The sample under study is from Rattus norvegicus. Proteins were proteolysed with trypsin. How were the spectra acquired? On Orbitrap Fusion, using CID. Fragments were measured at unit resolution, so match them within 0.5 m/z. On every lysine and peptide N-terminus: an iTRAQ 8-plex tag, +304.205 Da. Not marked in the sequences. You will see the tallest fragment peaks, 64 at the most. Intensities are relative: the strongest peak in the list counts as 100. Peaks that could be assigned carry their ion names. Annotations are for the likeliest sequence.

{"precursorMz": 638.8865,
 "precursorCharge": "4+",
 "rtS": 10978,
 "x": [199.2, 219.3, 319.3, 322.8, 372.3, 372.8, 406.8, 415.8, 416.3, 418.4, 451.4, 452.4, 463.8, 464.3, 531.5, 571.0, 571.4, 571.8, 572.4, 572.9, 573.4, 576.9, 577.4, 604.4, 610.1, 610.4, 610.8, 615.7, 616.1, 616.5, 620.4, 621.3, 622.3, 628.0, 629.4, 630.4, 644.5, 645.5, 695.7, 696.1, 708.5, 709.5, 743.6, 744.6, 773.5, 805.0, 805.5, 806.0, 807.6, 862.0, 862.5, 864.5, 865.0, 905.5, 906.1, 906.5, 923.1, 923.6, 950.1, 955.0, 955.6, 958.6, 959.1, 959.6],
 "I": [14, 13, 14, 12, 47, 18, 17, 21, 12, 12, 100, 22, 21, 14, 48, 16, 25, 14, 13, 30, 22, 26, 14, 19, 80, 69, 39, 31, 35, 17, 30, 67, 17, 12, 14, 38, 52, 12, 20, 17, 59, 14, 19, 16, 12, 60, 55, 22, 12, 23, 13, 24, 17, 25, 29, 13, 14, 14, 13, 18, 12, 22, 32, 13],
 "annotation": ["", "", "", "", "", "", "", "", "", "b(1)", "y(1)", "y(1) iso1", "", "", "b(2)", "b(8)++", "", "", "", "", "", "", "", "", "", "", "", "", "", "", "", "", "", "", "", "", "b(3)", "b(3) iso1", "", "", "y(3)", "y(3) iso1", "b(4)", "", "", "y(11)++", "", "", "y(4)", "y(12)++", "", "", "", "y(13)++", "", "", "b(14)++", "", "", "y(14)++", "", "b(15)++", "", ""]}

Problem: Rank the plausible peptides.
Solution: LLIVSNPVDILTYVAWK
Probability: 0.99